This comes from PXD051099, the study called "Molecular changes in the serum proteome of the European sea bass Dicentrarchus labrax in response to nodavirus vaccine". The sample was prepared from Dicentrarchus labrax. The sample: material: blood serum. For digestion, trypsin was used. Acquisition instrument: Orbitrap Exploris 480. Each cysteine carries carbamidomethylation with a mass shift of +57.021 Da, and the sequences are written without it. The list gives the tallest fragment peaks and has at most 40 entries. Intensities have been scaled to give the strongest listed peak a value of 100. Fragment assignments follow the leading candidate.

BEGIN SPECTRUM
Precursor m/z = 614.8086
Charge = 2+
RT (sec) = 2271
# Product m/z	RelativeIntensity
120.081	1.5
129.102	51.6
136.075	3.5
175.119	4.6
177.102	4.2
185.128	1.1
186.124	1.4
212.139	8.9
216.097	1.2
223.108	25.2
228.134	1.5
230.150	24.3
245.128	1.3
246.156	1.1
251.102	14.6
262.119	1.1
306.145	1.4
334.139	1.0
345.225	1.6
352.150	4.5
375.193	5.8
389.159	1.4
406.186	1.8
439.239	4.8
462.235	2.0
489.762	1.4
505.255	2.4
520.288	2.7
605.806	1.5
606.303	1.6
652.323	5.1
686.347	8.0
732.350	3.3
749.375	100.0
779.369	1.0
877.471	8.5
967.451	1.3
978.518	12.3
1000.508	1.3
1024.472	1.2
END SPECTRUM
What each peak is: 120.081 imm. F; 136.075 imm. Y; 175.119 y1; 212.139 int(TK-H2O); 223.108 a2; 230.150 int(TK); 245.128 int(PF); 246.156 y2; 251.102 b2; 334.139 b3-H2O; 352.150 b3; 375.193 y6 2+; 389.159 y3-NH3; 406.186 y3; 439.239 y7 2+; 462.235 b4-H2O; 489.762 y8 2+; 505.255 y4; 605.806 precursor-H2O 2+; 606.303 precursor-NH3 2+; 652.323 y5; 732.350 y6-NH3; 749.375 y6; 877.471 y7; 978.518 y8
Best hit: SYTKPFVCAR
Chance of being right: 99%
Alternatives: none
Calculated mass: 1227.6070 Da | Share of listed intensity explained: 75% | Neutral mass: 1227.603 Da | Cleavage: one end was not made by the enzyme | Order taken from the database: S1-Y2